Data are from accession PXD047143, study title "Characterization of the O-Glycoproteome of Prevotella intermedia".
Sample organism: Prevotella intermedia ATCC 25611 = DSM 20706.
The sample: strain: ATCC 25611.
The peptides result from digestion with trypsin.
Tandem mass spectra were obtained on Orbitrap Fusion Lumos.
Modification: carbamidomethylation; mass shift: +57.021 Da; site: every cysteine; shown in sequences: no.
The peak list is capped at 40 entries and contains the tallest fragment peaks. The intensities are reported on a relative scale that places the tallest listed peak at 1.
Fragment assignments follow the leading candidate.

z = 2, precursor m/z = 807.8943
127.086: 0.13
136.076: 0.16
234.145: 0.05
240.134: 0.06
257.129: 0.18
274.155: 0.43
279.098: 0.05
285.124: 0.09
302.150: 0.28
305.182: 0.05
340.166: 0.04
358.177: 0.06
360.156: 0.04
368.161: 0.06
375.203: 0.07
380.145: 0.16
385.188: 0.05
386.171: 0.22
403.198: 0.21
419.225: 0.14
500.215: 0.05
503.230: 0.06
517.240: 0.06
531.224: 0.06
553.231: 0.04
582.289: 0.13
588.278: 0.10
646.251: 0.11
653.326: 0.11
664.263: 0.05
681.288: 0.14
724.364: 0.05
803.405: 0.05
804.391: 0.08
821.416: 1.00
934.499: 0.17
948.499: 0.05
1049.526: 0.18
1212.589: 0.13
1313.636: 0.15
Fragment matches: 234.15 -> y2 +SK | 305.18 -> y3 +A | 419.23 -> y4 +N | 582.29 -> y5 +Y | 653.33 -> y6 +A | 724.36 -> y7 +A | 821.42 -> y8 +P | 934.50 -> y9 +I | 1049.53 -> y10 +D | 1212.59 -> y11 +Y | 1313.64 -> y12 +T | 302.15 -> b2 +[+26.0157]-QF | 403.20 -> b3 +T | 681.29 -> b5 +YD | 803.41 -> y8-H2O | 804.39 -> y8-NH3 | 285.12 -> b2-NH3 | 385.19 -> b3-H2O | 386.17 -> b3-NH3 | 664.26 -> b5-NH3 | 127.09 -> a1 | 274.16 -> a2 | 375.20 -> a3 | 240.13 -> int PAA | 279.10 -> int YD | 380.15 -> int TYD | 517.24 -> int PAAYN | 588.28 -> int PAAYNA | 136.08 -> imm. Y
Suggested sequence: [+26.0157]-QFTYDIPAAYNASK
Est. probability: 85%
Calculated mass: 1613.7726 Da
Mass error: +0.9 ppm
Explained intensity: 86%
Bond coverage: 11 of 13
Neutral mass: 1613.774 Da
Order not shown by the fragments: Q1-F2, S13-K14